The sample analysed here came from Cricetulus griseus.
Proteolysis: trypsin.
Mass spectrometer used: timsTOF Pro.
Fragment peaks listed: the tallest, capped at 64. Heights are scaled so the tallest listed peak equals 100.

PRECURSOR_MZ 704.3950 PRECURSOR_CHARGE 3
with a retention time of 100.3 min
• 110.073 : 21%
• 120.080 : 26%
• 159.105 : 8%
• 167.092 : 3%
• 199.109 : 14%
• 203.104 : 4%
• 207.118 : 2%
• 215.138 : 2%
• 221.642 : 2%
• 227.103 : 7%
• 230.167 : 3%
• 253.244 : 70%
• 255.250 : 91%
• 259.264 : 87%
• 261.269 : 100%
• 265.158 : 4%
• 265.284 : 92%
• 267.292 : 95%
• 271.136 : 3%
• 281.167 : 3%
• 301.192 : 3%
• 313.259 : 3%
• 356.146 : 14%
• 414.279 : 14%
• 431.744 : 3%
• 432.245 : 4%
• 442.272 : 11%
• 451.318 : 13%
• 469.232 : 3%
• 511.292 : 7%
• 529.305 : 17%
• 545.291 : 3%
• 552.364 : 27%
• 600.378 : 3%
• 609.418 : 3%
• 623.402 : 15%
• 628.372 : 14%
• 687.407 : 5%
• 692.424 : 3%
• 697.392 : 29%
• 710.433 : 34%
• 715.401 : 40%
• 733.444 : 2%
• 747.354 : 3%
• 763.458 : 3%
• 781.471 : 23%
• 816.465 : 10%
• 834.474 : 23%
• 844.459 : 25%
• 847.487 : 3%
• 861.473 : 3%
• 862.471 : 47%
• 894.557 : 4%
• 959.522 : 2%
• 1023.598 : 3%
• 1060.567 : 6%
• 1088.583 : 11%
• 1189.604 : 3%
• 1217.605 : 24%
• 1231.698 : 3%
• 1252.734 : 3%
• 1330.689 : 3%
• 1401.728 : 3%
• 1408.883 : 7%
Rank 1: [+304.2071]-HSVSFPEELASATK[+304.2071]
Estimated confidence: very strong, 99%
Calculated mass: 2110.1556 Da; Bonds covered: 13 of 13; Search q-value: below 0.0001; Measured neutral mass: 2110.163 Da
Annotation: y1 451.318, y2 552.364, y3 623.402, y4 710.433, y5 781.471, y6 894.557, y7 1023.598, b1 442.272, b1 2+ 221.642, b2 529.305, b2 2+ 265.158, b3 628.372, b4 715.401, b5 862.471, b5 2+ 431.744, b6 959.522, b8 1217.605, b9 1330.689, b10 1401.728, y4-H2O 692.424, y5-H2O 763.458, b2-H2O 511.292, b4-H2O 697.392, b5-H2O 844.459, a1 414.279, a3 600.378, a4 687.407, a5 834.474, int(PEE) 356.146, immonium H 110.073, immonium F 120.080